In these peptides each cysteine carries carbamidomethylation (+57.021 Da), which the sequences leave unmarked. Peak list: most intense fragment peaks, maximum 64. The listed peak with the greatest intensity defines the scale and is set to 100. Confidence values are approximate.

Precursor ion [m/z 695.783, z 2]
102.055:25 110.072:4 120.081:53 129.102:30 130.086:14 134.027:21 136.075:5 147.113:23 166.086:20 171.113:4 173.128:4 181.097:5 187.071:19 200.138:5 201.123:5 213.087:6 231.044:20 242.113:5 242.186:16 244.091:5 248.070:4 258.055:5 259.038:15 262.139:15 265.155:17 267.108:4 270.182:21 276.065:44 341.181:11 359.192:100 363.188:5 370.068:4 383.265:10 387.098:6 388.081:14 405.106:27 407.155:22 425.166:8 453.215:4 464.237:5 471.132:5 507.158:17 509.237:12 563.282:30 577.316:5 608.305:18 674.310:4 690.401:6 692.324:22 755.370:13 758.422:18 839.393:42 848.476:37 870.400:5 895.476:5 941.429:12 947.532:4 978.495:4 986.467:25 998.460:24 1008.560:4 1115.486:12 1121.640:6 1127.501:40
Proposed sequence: CN(+0.98)EFFEGFPDK, almost certain
From protein: Protein S100-A4 (S100A4, P26447) | Protein positions: 86-96 | Organism: Homo sapiens | Measured neutral mass: 1389.551 Da | Residues the ladder does not order: C1-N2, G7-F8
Fragment annotation: 102.055 immonium E, 120.081 immonium F, 129.102 y1-H2O, 130.086 y1-NH3, 147.113 y1, 187.071 int. EG, 213.087 int. PD, 248.070 a2, 258.055 b2-H2O, 259.038 b2-NH3, 262.139 y2, 276.065 b2, 341.181 y3-H2O, 359.192 y3, 387.098 b3-H2O, 388.081 b3-NH3, 405.106 b3, 563.282 y5, 674.310 y6-H2O, 692.324 y6, 839.393 y7, 986.467 y8

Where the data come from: The biological source of the sample is Homo sapiens. Conditions of this sample: run type: fraction series; strain: MHCC97H; material: cells; health: hepatocellular carcinoma; method: Q Exactive, data-dependent LC-MS/MS; fraction: fraction 22. Ion dissociation was performed by HCD.